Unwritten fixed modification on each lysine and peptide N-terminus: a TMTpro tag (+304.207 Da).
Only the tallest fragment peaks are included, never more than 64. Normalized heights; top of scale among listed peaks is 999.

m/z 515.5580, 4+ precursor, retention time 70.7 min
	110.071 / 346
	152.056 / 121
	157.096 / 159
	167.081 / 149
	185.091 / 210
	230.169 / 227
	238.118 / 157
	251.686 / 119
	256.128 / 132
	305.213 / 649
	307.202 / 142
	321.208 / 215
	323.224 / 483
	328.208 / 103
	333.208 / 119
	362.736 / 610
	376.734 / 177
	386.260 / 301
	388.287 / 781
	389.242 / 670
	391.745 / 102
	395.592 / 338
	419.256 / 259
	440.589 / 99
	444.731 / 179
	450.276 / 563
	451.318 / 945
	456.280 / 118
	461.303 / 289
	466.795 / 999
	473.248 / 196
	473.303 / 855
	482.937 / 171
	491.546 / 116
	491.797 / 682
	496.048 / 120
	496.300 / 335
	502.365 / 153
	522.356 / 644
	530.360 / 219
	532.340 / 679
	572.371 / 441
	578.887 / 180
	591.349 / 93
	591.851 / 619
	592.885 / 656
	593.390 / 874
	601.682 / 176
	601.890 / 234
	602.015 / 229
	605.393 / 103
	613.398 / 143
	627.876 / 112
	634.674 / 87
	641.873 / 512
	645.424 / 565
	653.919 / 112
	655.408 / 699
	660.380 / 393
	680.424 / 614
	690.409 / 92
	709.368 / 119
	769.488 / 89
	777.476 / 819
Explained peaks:
int PSA-H2O: 238.118
int PSA: 256.128
cleaved tag: 305.213
y5++: 389.242
y1: 451.318
b2: 473.303
y2: 522.356
b3: 572.371
b6-H3PO4++: 592.885
y3: 593.390
y6++: 605.393
b6++: 641.873
y7++: 653.919
b4-H3PO4: 655.408
y4: 680.424
y5: 777.476
Interpretation: PAVT[+79.9663]PKPSAAK
Match confidence: almost certain, 99%
Other possibilities: none
PTMs: phosphorylation on T4
Precursor error: -1.5 ppm
Intensity explained: 41%
Bonds covered: 9 of 10
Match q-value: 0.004
Order not fixed by the main ion series: P1-A2

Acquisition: Sample conditions: fraction: 1. Cleavage enzyme: trypsin. Precursors were fragmented using HCD.